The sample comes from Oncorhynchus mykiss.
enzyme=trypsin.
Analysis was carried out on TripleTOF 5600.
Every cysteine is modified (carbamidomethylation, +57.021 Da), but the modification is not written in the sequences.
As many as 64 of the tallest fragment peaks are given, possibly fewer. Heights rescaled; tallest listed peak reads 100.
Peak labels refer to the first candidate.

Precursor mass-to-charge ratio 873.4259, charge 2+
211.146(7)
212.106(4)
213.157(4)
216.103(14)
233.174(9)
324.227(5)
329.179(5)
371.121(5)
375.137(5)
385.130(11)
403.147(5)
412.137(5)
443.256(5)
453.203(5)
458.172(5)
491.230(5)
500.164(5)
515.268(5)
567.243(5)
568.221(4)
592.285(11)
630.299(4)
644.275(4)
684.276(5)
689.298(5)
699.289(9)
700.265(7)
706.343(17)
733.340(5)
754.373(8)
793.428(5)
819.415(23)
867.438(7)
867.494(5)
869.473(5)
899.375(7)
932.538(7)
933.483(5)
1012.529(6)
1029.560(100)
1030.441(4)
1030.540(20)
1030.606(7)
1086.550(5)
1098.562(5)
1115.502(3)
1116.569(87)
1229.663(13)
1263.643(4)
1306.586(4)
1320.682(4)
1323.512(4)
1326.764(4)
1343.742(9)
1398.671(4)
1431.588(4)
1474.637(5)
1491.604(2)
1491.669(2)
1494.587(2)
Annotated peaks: 491.23 y4, 592.29 y5 +T, 706.34 y6 +N, 819.42 y7 +L, 1029.56 y9 +PL, 1116.57 y10 +S, 1229.66 y11 +L, 403.15 b4, 689.30 y6-NH3, 1012.53 y9-NH3, 1098.56 y10-H2O, 385.13 b4-H2O, 500.16 b5-NH3, 699.29 b7-H2O, 700.27 b7-NH3, 211.15 int(PL), 324.23 int(PLL), 329.18 int(TNL)
Proposed sequence: DGETNLSPLLNTVCGR 0.99
Molecular formula: C71H120N22O27S
Error: -2.4 ppm
Intensity explained: 59%
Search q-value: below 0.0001
Measured neutral mass: 1744.837 Da